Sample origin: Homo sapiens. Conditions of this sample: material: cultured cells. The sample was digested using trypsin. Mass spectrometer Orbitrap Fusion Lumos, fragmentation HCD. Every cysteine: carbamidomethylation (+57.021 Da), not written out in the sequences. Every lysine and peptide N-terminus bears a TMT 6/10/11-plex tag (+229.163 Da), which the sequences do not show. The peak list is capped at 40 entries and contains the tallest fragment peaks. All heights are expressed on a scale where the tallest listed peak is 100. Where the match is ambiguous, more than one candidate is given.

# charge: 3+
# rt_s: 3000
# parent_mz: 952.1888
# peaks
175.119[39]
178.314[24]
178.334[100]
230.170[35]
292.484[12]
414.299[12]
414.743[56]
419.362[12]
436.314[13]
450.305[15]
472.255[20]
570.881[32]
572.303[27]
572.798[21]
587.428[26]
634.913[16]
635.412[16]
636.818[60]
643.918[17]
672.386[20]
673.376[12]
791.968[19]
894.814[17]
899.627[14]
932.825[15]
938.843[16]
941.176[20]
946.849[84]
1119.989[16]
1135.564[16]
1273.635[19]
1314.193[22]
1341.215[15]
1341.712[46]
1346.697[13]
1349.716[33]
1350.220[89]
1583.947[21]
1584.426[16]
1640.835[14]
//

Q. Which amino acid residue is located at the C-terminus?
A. That is arginine (R).

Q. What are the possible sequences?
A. KIQALQQQADEAEDRAQGLQR (prob. 99%)

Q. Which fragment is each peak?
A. y1 = 175.119, tag ion = 230.170, y7^2 = 414.743, b4^2 = 450.305, y8^2 = 472.255, b6^2 = 570.881, y10^2 = 572.303, b1 = 587.428, b7^2 = 634.913, b7^2+i = 635.412, y11^2 = 636.818, y6 = 672.386, b10^2 = 791.968

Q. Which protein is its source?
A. Tropomyosin alpha-4 chain (TPM4, P67936), residues 13 to 33.